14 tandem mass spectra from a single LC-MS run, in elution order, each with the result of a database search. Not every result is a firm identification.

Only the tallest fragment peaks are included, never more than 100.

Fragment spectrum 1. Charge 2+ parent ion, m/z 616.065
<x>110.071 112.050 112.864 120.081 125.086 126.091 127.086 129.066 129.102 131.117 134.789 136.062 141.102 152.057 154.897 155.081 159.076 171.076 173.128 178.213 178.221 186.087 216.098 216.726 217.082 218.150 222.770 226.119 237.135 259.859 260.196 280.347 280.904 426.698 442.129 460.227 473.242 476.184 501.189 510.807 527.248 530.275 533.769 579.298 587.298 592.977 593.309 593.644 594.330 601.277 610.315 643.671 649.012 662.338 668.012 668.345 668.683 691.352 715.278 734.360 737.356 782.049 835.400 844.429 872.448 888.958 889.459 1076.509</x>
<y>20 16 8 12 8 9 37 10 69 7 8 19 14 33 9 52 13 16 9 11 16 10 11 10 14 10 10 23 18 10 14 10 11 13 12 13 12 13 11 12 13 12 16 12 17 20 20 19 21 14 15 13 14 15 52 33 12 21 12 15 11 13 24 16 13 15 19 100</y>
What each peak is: -
Proposed sequence: unassigned

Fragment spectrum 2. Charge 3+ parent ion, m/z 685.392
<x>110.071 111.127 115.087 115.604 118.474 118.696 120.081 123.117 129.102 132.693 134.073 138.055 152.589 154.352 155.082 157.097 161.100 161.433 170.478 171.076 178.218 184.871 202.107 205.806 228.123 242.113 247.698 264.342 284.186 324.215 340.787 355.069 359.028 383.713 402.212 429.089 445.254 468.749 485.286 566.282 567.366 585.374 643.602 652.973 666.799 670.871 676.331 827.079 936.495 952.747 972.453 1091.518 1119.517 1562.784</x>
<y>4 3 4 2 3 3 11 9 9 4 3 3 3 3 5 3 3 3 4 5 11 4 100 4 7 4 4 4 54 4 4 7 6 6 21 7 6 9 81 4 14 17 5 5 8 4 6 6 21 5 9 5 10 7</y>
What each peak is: -
Proposed sequence: unknown

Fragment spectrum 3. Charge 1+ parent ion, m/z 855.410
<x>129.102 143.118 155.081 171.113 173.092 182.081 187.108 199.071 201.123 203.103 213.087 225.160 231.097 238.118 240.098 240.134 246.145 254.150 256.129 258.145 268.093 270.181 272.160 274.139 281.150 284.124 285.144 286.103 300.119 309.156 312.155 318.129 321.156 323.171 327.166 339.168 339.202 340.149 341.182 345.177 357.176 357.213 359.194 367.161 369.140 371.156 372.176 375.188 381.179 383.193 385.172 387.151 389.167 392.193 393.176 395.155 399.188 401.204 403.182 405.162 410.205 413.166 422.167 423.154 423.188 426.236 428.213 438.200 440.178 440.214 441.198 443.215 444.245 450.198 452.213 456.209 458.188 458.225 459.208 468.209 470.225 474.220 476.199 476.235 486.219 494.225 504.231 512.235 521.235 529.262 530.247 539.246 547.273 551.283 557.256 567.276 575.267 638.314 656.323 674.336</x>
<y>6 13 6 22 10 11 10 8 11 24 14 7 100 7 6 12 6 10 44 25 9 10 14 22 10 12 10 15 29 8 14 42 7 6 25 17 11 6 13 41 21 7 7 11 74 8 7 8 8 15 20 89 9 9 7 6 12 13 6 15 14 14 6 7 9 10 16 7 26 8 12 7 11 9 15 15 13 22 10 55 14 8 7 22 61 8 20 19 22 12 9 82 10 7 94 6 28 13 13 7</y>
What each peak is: 231.10 is b2, 557.26 is b6-H2O, 387.15 is b4-H2O, 486.22 is b5-H2O, 256.13 is internal SSV-H2O, 318.13 is b3, 345.18 is internal SSVA, 575.27 is b6, 258.15 is internal SVA, 203.10 is a2, 274.14 is internal SSV, 476.24 is a5, 504.23 is b5, 405.16 is b4, 656.32 is b7-H2O, 240.13 is internal SVA-H2O, 182.08 is y1, 547.27 is a6, 281.15 is y2, 270.18 is internal VAV, 357.21 is internal SVAV, 674.34 is b7, 403.18 is internal ESSV
Proposed sequence: TESSVAVY (95%)

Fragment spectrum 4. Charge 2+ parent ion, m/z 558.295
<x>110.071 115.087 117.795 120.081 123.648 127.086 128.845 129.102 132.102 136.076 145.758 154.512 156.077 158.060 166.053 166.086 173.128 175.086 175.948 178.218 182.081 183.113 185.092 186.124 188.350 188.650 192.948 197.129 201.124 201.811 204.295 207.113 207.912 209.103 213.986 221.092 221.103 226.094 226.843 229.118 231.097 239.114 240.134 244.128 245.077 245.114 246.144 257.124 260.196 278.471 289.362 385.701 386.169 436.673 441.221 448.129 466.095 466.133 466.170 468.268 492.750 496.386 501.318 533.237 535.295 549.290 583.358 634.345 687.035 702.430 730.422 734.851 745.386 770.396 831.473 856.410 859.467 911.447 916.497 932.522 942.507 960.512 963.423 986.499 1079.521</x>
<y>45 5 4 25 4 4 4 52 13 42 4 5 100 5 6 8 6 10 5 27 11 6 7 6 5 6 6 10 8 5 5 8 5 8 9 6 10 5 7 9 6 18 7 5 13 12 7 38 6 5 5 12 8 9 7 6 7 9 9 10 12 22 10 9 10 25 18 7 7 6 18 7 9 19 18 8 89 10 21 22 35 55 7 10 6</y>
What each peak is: 156.08 is y1, 859.47 is b7, 960.51 is b8, 110.07 is imm. H, 257.12 is y2, 942.51 is b8-H2O, 549.29 is precursor-H2O++, 120.08 is imm. F, 932.52 is a8, 831.47 is a7, 583.36 is b5, 239.11 is y2-H2O, 730.42 is b6, 533.24 is y4, 386.17 is y3, 702.43 is a6, 231.10 is internal ET
Proposed sequence: AERIIFETH (80%)

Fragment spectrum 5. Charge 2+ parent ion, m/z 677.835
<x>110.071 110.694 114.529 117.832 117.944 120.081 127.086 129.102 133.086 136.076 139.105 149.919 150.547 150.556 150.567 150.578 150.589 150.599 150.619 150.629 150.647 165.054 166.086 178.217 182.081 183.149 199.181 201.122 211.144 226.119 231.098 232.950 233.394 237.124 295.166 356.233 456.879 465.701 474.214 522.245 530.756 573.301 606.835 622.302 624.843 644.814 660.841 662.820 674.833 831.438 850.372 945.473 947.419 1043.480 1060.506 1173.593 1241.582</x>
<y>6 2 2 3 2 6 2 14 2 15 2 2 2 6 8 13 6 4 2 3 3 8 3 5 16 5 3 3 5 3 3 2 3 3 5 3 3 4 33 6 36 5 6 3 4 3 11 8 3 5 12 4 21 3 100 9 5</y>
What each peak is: -
Proposed sequence: no reliable match

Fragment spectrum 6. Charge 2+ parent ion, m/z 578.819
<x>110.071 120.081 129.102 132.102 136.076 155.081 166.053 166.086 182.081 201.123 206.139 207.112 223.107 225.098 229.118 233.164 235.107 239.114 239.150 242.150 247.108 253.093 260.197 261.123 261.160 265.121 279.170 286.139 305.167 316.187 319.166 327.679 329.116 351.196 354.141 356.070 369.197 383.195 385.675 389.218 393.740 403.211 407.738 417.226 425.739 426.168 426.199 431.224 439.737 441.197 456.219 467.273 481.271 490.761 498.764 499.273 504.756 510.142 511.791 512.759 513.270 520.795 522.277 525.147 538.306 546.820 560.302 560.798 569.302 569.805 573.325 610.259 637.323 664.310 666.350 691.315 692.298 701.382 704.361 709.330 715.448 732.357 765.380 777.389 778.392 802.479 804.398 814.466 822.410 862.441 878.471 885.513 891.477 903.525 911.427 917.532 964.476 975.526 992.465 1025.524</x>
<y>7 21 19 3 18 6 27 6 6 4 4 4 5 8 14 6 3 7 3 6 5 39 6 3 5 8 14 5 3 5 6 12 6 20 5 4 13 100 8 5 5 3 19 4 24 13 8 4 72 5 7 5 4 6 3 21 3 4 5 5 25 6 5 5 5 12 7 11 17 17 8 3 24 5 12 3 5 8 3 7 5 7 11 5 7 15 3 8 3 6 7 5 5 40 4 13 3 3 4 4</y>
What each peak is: 383.20 is b6++, 439.74 is b7++, 513.27 is b8++, 637.32 is b5, 120.08 is imm. F, 279.17 is y2, 546.82 is precursor-CH4SO++, 765.38 is b6, 701.38 is b6-CH4SO, 573.33 is b5-CH4SO, 814.47 is b7-CH4SO, 878.47 is b7, 110.07 is imm. H, 319.17 is b5++, 389.22 is internal QLF, 261.16 is y2-H2O, 431.22 is b7-NH3++, 1025.52 is b8, 132.10 is y1, 504.76 is b8-NH3++, 403.21 is b3, 239.15 is b2-NH3
Proposed sequence: VRM(ox)PHQLFI (80%)
Further peaks fit a co-eluting peptide: DHTSSRLNLL, 2+, precursor 578.31. Ions: 253.09 is b2, 354.14 is b3, 715.45 is y6, 802.48 is y7, 903.53 is y8, 911.43 is b8

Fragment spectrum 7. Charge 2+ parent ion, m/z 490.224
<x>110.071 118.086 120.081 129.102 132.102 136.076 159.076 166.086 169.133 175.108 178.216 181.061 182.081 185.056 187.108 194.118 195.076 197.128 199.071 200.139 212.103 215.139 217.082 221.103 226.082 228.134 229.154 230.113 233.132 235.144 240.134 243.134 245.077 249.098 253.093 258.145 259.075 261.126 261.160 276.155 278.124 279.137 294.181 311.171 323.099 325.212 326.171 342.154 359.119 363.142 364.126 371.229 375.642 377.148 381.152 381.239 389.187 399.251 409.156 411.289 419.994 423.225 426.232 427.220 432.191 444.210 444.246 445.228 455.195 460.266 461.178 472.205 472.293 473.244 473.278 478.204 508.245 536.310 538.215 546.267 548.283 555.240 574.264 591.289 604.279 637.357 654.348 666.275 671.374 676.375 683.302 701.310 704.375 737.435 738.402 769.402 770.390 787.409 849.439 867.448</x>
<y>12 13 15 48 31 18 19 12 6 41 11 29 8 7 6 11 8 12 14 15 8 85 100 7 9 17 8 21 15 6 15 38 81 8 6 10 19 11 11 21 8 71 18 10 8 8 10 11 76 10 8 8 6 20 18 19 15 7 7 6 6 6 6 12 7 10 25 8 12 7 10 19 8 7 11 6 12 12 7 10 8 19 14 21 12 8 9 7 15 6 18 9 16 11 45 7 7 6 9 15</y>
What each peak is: 217.08 is a2, 215.14 is y2-CH4SO, 245.08 is b2, 359.12 is b3, 279.14 is y2, 132.10 is y1, 444.25 is y4-CH4SO, 377.15 is internal TQM(ox), 472.21 is b4, 555.24 is b5-H2O, 683.30 is b6-H2O, 671.37 is y6-CH4SO, 389.19 is y3-H2O, 508.25 is y4, 261.13 is y2-H2O, 444.21 is a4, 701.31 is b6
Proposed sequence: DENITQM(ox)L (90%)

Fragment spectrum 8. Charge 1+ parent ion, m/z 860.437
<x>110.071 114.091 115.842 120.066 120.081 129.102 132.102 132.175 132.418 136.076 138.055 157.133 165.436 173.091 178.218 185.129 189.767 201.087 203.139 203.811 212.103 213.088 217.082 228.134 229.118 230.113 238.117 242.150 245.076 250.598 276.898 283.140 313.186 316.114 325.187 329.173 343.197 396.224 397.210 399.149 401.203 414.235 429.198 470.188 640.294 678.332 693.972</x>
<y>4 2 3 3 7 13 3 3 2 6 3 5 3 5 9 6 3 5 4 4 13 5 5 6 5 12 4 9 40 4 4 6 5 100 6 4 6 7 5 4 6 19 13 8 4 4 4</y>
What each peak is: 316.11 is b3, 245.08 is b2, 414.24 is y4-H2O, 429.20 is b4, 212.10 is internal QT-H2O, 230.11 is internal QT, 242.15 is internal IQ, 343.20 is internal IQT, 401.20 is a4, 325.19 is internal IQT-H2O, 185.13 is y2-H2O, 313.19 is internal AIQ, 217.08 is a2, 173.09 is internal TA, 201.09 is internal EA, 203.14 is y2, 640.29 is b6-H2O, 132.10 is y1, 114.09 is y1-H2O
Proposed sequence: DEAIQTAL (90%)

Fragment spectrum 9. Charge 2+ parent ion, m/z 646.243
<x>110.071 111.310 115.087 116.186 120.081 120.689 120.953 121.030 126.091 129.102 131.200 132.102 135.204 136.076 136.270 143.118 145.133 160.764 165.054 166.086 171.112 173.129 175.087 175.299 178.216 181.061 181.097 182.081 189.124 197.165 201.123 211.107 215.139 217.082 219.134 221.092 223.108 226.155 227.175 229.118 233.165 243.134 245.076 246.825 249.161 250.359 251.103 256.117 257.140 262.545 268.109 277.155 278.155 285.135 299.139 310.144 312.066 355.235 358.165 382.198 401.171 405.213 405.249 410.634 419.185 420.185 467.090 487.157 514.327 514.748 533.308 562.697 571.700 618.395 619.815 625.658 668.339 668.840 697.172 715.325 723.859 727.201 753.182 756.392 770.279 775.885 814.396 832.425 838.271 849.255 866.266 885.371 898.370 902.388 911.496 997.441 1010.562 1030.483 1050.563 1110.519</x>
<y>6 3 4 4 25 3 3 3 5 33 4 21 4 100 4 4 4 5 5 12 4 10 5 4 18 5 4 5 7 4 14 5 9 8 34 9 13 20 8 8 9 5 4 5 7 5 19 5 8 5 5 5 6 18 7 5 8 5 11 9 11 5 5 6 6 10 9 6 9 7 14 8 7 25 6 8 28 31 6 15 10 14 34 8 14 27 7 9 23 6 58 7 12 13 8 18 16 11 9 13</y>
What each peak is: -
Proposed sequence: no peptide assigned

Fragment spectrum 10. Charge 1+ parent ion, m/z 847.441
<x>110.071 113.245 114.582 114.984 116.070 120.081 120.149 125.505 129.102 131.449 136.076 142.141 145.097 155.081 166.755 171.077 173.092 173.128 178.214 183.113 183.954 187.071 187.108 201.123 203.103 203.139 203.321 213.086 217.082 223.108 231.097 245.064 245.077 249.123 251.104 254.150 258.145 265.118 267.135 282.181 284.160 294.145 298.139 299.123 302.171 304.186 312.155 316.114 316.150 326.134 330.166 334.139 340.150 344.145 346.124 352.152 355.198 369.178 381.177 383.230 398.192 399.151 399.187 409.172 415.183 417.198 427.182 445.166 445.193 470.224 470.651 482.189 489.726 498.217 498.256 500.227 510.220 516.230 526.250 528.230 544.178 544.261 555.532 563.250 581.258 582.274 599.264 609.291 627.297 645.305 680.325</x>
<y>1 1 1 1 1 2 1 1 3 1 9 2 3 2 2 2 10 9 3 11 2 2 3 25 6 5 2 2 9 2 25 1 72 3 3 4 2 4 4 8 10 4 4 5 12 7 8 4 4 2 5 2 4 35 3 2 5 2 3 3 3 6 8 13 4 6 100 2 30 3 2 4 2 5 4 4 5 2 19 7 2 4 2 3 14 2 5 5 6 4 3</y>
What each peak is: 427.18 is b4-H2O, 245.08 is b2, 344.15 is b3, 445.19 is b4, 201.12 is internal VT, 526.25 is b5-H2O, 302.17 is internal TVT, 183.11 is internal VT-H2O, 284.16 is internal TVT-H2O, 173.13 is internal VT-CO, 217.08 is a2, 312.16 is internal EVT-H2O, 304.19 is y3, 627.30 is b6-H2O, 417.20 is a4, 330.17 is internal EVT, 203.14 is y2, 316.15 is a3, 645.31 is b6, 544.26 is b5
Proposed sequence: DEVTVTIA (90%)

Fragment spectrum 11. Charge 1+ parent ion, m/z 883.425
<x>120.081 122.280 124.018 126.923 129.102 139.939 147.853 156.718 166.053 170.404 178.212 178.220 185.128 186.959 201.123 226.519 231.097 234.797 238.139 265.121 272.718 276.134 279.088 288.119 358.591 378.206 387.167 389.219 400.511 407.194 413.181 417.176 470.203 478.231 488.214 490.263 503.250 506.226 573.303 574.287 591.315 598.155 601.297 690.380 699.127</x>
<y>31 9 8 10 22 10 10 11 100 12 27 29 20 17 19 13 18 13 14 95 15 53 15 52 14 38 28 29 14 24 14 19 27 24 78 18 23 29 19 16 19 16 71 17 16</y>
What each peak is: 166.05 is y1, 265.12 is y2, 488.21 is b5-H2O, 601.30 is b6-H2O, 276.13 is internal GFA, 288.12 is b3, 378.21 is y3, 120.08 is imm. F, 506.23 is b5, 389.22 is internal GFAL, 478.23 is a5, 185.13 is internal AL, 201.12 is y2-CH4SO, 417.18 is b4-H2O, 231.10 is b2
Proposed sequence: TEGFALVM(ox) (95%)

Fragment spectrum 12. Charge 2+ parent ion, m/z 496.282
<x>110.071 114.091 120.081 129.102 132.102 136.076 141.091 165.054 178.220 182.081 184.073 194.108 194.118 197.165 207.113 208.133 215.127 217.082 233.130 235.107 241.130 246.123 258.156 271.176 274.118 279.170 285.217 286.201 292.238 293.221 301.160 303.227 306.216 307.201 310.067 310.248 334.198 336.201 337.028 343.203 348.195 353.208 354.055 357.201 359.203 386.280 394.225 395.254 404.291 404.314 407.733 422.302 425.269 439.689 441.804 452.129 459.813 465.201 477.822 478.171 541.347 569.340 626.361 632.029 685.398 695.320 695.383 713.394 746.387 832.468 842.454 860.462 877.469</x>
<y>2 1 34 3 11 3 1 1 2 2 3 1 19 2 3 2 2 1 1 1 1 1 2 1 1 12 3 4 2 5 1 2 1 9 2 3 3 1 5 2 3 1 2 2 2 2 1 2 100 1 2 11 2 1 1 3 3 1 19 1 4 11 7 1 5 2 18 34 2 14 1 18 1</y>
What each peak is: 120.08 is imm. F, 713.39 is b7, 695.38 is b7-H2O, 860.46 is b8, 832.47 is a8, 279.17 is y2, 569.34 is b5, 132.10 is y1, 626.36 is b6, 685.40 is a7, 541.35 is a5, 348.20 is y3-H2O, 359.20 is b3, 357.20 is b7++, 258.16 is b2, 241.13 is b2-NH3, 114.09 is y1-H2O, 842.45 is b8-H2O
Proposed sequence: TRTPIGSFL (95%)

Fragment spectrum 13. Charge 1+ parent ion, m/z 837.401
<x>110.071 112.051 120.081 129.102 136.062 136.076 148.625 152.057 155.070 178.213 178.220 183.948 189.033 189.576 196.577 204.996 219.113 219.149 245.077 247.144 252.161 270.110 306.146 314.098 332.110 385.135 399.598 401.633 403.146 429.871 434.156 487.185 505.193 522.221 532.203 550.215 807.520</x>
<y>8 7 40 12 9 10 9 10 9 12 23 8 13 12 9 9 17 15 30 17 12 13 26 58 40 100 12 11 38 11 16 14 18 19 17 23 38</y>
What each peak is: 385.14 is b4-H2O, 332.11 is b3, 120.08 is imm. F, 403.15 is b4, 245.08 is b2, 306.15 is internal SAF, 550.22 is b5, 522.22 is a5, 532.20 is b5-H2O
Proposed sequence: DESAFVGL (90%)

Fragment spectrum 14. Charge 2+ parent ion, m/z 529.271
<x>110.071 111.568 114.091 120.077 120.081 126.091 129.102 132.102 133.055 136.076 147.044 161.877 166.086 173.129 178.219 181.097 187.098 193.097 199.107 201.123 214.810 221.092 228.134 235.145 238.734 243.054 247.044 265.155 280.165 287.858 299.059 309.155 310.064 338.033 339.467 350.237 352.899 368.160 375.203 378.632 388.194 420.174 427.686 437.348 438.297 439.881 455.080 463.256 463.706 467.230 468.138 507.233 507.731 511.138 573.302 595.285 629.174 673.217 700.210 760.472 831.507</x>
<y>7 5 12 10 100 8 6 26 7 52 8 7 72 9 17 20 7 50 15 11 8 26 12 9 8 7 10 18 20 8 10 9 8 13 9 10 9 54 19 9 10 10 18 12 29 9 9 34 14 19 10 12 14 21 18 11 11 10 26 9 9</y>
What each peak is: 120.08 is imm. F, 166.09 is y1, 368.16 is b3, 136.08 is imm. Y, 193.10 is a2, 463.26 is y4, 221.09 is b2, 181.10 is internal PT-H2O, 467.23 is b4, 375.20 is internal FVQ, 573.30 is y5-H2O, 265.16 is y2, 199.11 is internal PT, 228.13 is internal VQ, 201.12 is internal TV, 595.29 is b5, 173.13 is internal TV-CO
Proposed sequence: GYFVQPTVF (95%)

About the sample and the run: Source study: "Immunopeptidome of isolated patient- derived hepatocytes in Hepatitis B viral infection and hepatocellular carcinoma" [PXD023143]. Biological source: Homo sapiens. Sample details: extract: HLA-I bound peptides (immunoprecipitation). Was there a digestion step? No, the peptides were measured without protease treatment. Acquired on Orbitrap Fusion Lumos with HCD.